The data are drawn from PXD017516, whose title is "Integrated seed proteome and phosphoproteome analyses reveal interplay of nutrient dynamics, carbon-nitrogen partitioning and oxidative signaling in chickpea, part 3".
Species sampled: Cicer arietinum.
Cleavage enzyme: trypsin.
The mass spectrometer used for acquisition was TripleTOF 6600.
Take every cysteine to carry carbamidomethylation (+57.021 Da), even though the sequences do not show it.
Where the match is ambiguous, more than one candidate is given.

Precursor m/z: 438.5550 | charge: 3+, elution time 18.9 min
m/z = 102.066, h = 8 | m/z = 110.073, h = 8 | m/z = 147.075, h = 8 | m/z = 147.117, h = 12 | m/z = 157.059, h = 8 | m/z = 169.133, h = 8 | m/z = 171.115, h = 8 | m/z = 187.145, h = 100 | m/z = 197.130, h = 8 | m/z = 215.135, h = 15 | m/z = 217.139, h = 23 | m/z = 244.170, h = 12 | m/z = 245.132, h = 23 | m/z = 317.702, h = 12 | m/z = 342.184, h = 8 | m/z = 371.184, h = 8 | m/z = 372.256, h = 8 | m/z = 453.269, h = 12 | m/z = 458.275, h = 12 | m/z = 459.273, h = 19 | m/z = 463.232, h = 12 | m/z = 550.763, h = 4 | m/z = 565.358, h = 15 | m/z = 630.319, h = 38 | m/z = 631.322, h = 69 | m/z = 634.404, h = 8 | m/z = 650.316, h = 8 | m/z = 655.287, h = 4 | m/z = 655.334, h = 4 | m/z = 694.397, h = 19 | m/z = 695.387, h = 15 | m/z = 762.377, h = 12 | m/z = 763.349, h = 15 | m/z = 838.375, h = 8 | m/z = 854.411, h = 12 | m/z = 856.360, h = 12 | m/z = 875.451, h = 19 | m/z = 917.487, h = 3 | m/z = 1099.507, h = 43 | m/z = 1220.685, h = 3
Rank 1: TLSSACELAHPK (very likely)
Chemical formula: C55H92N16O19S; Bond coverage: 5 of 11; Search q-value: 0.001; Protein match: Xaa-Pro dipeptidase (LOC101498422, A0A1S2YFG6)
Peak identities:
m/z = 102.066, h = 8, ion = n/a | m/z = 110.073, h = 8, ion = immonium H | m/z = 147.075, h = 8, ion = n/a | m/z = 147.117, h = 12, ion = n/a | m/z = 157.059, h = 8, ion = n/a | m/z = 169.133, h = 8, ion = n/a | m/z = 171.115, h = 8, ion = n/a | m/z = 187.145, h = 100, ion = a2 | m/z = 197.130, h = 8, ion = b2-H2O | m/z = 215.135, h = 15, ion = b2 | m/z = 217.139, h = 23, ion = n/a | m/z = 244.170, h = 12, ion = y2 | m/z = 245.132, h = 23, ion = n/a | m/z = 317.702, h = 12, ion = n/a | m/z = 342.184, h = 8, ion = n/a | m/z = 371.184, h = 8, ion = n/a | m/z = 372.256, h = 8, ion = n/a | m/z = 453.269, h = 12, ion = n/a | m/z = 458.275, h = 12, ion = n/a | m/z = 459.273, h = 19, ion = n/a | m/z = 463.232, h = 12, ion = y8^2 | m/z = 550.763, h = 4, ion = n/a | m/z = 565.358, h = 15, ion = n/a | m/z = 630.319, h = 38, ion = n/a | m/z = 631.322, h = 69, ion = n/a | m/z = 634.404, h = 8, ion = n/a | m/z = 650.316, h = 8, ion = n/a | m/z = 655.287, h = 4, ion = n/a | m/z = 655.334, h = 4, ion = n/a | m/z = 694.397, h = 19, ion = y6 | m/z = 695.387, h = 15, ion = n/a | m/z = 762.377, h = 12, ion = n/a | m/z = 763.349, h = 15, ion = n/a | m/z = 838.375, h = 8, ion = n/a | m/z = 854.411, h = 12, ion = y7 | m/z = 856.360, h = 12, ion = n/a | m/z = 875.451, h = 19, ion = n/a | m/z = 917.487, h = 3, ion = n/a | m/z = 1099.507, h = 43, ion = y10 | m/z = 1220.685, h = 3, ion = n/a